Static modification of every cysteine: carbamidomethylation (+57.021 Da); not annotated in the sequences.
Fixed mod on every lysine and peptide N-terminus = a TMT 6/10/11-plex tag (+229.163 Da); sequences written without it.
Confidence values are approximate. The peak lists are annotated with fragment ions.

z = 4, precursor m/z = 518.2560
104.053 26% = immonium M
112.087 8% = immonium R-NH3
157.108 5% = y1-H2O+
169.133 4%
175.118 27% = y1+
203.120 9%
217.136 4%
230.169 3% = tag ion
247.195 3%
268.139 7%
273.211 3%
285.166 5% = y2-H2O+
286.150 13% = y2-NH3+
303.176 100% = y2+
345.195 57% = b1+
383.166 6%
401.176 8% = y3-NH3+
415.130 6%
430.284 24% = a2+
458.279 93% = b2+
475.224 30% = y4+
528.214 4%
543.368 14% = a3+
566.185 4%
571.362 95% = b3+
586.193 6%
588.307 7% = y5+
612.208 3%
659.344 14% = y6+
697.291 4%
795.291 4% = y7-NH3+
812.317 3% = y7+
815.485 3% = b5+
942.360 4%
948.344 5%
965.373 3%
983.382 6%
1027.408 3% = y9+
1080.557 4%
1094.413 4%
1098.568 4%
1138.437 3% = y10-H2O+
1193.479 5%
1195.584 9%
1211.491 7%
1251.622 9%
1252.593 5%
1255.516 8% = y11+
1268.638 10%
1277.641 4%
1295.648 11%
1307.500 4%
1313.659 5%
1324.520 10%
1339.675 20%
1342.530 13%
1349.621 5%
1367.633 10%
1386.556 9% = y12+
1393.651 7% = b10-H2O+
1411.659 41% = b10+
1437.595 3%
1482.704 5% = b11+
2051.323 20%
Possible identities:
- DLLIMVENTDAIGDQR + a calcium ion in place of two protons (+37.947 Da) (site open) (prob. 90%)
Organism: Nematostella vectensis
Precursor neutral mass: 2068.995 Da

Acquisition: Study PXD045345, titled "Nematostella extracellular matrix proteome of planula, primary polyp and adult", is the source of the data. Sample: Nematostella vectensis. Sample details: material: decellularized mesoglea (extracellular matrix). Proteolysis: trypsin. The spectra were recorded on Q Exactive.